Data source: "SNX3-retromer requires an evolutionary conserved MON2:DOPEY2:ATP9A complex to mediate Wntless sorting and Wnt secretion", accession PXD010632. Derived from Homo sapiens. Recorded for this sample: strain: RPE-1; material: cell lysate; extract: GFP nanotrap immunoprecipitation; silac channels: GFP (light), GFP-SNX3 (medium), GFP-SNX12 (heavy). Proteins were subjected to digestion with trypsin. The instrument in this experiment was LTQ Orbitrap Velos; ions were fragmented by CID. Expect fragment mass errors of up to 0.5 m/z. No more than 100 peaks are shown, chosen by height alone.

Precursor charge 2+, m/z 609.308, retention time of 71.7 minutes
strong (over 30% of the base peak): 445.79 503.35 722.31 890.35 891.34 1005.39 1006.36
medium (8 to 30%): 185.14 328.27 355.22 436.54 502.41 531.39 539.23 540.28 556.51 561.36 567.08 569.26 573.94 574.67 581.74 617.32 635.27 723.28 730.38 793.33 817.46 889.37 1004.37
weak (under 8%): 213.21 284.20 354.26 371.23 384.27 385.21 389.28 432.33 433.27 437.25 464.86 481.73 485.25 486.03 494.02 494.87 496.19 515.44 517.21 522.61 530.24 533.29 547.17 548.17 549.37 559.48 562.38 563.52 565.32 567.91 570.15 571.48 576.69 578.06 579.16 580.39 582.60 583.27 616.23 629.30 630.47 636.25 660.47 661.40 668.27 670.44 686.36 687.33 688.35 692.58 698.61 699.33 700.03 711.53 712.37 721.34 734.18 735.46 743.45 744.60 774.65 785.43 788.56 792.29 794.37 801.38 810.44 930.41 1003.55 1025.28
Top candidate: VLDPASSDFTR[+10.0083] [very strong]
Mods: a heavy SILAC label on R11 | Molecular formula: C46[13C]6H82N10[15N]4O19 | Matched intensity: 53% | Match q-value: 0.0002 | Species: Homo sapiens | Observed mass: 1216.601 Da | Residues whose order the peaks leave open: V1-L2, F9-R11
Interpreted peaks:
y3	433.27
y4	548.17
y5	635.27
y6	722.31
y7	793.33
y8	890.35
y8^2	445.79
y9	1005.39
y9^2	503.35
b2	213.21
b3	328.27
b5	496.19
b6	583.27
b8	785.43
y4-18	530.24
y5-18	617.32
b6-18	565.32
y1 or a2	185.14
y5+i	636.25
y6+i	723.28
y7+i	794.37
y8+i	891.34
y9+i	1006.36